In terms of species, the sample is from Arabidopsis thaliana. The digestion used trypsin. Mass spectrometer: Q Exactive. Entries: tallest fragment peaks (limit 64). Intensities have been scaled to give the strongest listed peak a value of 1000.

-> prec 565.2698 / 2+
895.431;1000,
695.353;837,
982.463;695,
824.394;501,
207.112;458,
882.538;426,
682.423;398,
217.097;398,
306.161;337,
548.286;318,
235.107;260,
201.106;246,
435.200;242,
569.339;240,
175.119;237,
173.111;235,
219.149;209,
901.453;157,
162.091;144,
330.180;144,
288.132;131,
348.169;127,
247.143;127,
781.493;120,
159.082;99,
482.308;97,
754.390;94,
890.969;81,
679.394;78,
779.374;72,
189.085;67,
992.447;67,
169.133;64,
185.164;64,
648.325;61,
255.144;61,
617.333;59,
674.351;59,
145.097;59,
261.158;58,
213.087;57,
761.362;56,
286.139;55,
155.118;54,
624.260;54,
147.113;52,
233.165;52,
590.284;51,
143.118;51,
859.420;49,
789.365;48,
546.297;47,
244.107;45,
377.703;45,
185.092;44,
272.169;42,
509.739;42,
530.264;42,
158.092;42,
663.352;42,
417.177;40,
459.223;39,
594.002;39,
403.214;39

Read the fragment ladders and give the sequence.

A neutral mass of 1128.525 Da follows from the precursor at m/z 565.2698 with charge 2+.

y ladder as read from the C-terminus, with water plus a proton (19.018) as the base:
y1 175.119: +156.101 = R
y2 306.161: +131.042 = M
y3 435.200: +129.039 = E
y4 548.286: +113.086 = L/I
y(n) 895.431: +347.145 = a gap, left open
y(n) 982.463: +87.032 = S
What remains between the final y ion and the whole peptide (MH+)? 147.07 = F

The b-ion series, read from the N-terminus, with a start of 1.007 (one proton):
b2 235.107: +234.100 = a gap that could be A + Y, or F + S, or H + P
b(n) 824.394: +589.287 = a gap, left open
Spacing between the final b ion and MH+ minus water: 287.13 = a gap that could be M + R, or T + W

Combined: FS{347.145}LEMR. These steps give only the mass of each gap. Mass does not tell L from I, so L stands for either.

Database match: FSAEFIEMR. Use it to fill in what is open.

347.145 Da is AEF, whose residues add up to 347.148.
Peptide mass: 1128.527 Da (calculated).

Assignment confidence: high, 99%
Peak assignments:
m/z 158.09: y(1)-NH3
m/z 175.12: y(1)
m/z 207.11: a(2)
m/z 217.10: b(2)-H2O
m/z 233.17: int. FI-CO
m/z 235.11: b(2)
m/z 261.16: int. FI
m/z 288.13: b(3)-H2O
m/z 306.16: y(2)
m/z 417.18: b(4)-H2O
m/z 435.20: y(3)
m/z 548.29: y(4)
m/z 824.39: b(7)
m/z 895.43: y(7)
m/z 982.46: y(8)